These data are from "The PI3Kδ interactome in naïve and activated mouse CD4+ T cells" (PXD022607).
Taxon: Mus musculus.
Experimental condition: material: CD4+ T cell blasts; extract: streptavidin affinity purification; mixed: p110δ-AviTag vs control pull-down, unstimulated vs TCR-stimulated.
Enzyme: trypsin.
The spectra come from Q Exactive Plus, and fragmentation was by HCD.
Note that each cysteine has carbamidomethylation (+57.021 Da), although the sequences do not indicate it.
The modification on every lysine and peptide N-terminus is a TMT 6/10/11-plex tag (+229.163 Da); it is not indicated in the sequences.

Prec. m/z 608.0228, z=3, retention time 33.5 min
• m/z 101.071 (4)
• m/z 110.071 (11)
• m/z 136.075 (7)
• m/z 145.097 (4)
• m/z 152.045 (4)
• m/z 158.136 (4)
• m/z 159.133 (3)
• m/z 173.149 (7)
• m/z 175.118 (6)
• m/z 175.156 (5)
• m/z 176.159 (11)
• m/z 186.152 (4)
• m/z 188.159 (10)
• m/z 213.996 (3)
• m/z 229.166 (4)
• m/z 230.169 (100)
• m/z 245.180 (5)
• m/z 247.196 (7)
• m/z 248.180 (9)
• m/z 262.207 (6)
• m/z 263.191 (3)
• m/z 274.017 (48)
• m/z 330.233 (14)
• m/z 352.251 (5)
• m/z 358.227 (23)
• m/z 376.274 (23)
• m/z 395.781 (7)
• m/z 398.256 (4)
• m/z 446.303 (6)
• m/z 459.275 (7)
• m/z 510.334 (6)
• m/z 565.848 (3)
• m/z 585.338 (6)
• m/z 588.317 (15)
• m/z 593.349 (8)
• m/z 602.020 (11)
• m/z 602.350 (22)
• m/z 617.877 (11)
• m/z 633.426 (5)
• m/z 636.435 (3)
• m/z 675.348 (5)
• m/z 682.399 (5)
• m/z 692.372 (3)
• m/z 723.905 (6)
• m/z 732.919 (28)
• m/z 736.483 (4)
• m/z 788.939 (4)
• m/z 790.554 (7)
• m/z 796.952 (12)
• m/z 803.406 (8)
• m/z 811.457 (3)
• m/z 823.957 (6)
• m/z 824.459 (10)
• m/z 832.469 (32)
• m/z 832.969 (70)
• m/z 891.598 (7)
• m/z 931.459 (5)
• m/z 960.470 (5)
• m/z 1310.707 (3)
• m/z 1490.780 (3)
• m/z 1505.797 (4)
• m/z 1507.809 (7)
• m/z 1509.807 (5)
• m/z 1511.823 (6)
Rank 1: QTESQQTGKK
Certainty: near certain
Modified residues: only the fixed ones
Precursor mass error: -5.4 ppm
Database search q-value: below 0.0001
Organism: Mus musculus
Observed mass: 1821.047 Da
Ions assigned:
m/z 101.071: immonium Q
m/z 230.169: whole tag
m/z 330.233: a1
m/z 358.227: b1
m/z 376.274: y1
m/z 395.781: y3^2
m/z 446.303: y4^2
m/z 459.275: b2
m/z 510.334: y5^2
m/z 565.848: y6-17^2
m/z 588.317: b3
m/z 602.020: precursor-18^3
m/z 602.350: precursor-17^3
m/z 617.877: y7^2
m/z 675.348: b4
m/z 682.399: y8^2
m/z 723.905: b9^2
m/z 732.919: y9^2
m/z 790.554: y3
m/z 803.406: b5
m/z 891.598: y4
m/z 931.459: b6